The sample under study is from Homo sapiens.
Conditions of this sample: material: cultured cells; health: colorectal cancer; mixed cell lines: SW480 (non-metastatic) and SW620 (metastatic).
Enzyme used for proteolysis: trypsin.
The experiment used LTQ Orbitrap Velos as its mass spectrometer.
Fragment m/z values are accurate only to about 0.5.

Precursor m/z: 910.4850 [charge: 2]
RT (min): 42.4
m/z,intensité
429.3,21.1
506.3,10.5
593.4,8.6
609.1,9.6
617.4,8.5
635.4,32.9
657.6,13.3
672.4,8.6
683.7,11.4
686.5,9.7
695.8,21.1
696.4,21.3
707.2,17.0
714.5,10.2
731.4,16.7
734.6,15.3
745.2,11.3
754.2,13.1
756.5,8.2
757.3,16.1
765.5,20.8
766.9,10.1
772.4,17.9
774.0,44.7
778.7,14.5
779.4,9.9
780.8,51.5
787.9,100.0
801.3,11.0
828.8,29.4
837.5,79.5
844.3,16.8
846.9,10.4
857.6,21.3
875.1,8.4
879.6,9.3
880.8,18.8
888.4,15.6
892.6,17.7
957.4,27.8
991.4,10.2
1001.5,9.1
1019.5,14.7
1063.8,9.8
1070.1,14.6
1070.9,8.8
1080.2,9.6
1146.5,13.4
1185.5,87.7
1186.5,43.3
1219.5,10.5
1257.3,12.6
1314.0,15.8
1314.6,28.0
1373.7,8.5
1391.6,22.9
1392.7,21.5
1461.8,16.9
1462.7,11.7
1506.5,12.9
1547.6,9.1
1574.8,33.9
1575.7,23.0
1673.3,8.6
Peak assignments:
787.9 → b14^2+
1185.5 → b11
837.5 → b15^2+
1186.5 → b11 M+1
1574.8 → b14
635.4 → y5
1314.6 → b12
957.4 → b9
1575.7 → b14 M+1
1391.6 → y12
1392.7 → y12 M+1
696.4 → y12^2+
429.3 → b4
1461.8 → b13
1019.5 → y8
754.2 → y13^2+
1506.5 → y13
1462.7 → b13 M+1
801.3 → b8
1219.5 → y10
506.3 → y4
1001.5 → y8-18
672.4 → b7
593.4 → b11^2+
617.4 → y5-18
1373.7 → y12-18
875.1 → y15^2+
Peptide: ANKDATAERIDEFIVK [0.99]
Modifications: none
Backbone bonds with an ion: 12 of 15
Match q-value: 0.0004
Source protein: Zinc finger protein ZPR1 (ZPR1, O75312)
Protein positions: 166-181